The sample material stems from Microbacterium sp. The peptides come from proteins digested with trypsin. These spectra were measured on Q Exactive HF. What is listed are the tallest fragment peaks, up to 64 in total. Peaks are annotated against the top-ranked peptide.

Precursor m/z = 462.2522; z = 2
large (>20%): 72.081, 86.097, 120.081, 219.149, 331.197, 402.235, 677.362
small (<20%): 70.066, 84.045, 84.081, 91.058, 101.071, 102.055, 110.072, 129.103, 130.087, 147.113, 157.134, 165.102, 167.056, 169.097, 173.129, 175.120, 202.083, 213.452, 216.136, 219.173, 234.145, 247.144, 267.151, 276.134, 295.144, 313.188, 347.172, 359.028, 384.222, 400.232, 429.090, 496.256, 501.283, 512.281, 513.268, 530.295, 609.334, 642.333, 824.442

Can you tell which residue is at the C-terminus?
It is lysine (K).

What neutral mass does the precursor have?
922.490 Da, calculated as (m/z − 1.00728) × 2.

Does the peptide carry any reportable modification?
Nope.

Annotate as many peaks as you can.
147.11,y1 +K
234.15,y2 +S
331.20,y3 +P
402.24,y4 +A
530.30,y5 +Q
677.36,y6 +F
247.14,b2 +VF
129.10,y1-H2O
130.09,y1-NH3
216.14,y2-H2O
313.19,y3-H2O
384.22,y4-H2O
512.28,y5-H2O
513.27,y5-NH3
219.15,a2
169.10,int(AP)
267.15,int(FF-CO)
276.13,int(FQ)
295.14,int(FF)
347.17,int(FQA)
70.07,Imm-P
72.08,Imm-V
84.05,Imm-Q-NH3
84.08,Imm-K-NH3
101.07,Imm-Q
120.08,Imm-F

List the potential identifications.
  VFFQAPSK | 99%

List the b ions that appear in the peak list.
b2.

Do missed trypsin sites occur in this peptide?
No.

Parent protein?
Oligoribonuclease (orn, A0ACD4B1E9, Microbacterium maritypicum), residues 150 to 157.

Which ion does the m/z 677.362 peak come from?
m/z: 677.362 | Ion: y6 | Description: the last 6 residues (FQAPSK), charge 1+